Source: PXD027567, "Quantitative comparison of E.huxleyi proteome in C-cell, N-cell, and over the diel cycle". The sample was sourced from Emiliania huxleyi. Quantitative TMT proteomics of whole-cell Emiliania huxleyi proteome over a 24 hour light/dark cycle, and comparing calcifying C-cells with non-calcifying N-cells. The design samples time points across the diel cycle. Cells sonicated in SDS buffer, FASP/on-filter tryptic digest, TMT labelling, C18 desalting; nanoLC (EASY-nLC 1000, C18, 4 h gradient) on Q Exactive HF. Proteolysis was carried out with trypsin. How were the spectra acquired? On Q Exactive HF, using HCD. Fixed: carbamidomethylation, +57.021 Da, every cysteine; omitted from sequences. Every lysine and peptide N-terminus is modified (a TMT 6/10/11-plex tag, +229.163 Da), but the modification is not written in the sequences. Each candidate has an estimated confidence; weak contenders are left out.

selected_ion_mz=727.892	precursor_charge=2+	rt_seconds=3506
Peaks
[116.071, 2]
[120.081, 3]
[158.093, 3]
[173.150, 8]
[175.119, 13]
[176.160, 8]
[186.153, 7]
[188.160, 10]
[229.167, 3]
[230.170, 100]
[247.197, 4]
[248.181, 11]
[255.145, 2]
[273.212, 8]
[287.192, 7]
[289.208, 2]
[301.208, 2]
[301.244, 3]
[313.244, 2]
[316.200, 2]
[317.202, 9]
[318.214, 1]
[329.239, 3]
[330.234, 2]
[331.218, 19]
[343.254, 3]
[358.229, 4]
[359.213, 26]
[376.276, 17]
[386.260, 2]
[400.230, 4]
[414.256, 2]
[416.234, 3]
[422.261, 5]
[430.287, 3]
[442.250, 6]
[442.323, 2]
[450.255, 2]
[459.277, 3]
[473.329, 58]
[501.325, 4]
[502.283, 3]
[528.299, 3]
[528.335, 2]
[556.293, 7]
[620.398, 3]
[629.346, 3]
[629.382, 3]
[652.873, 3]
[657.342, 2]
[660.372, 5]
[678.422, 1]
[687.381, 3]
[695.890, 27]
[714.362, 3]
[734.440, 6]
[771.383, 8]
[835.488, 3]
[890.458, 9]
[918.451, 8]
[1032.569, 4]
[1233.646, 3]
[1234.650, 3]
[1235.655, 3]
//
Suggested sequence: EM(+15.99)NTGGFPK - 99%
PTMs: oxidation on M2; Calculated monoisotopic mass: 1453.7641 Da; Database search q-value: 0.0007; Precursor neutral mass: 1453.769 Da
Assigned peaks:
120.081: Imm-F
230.170: intact tag
331.218: a1
359.213: b1
376.276: y1
442.250: b2-CH4SO
473.329: y2
556.293: b3-CH4SO
620.398: y3
657.342: b4-CH4SO
695.890: parent-CH4SO 2+
714.362: b5-CH4SO
734.440: y5
771.383: b6-CH4SO
835.488: y6
918.451: b7-CH4SO
1032.569: y8-CH4SO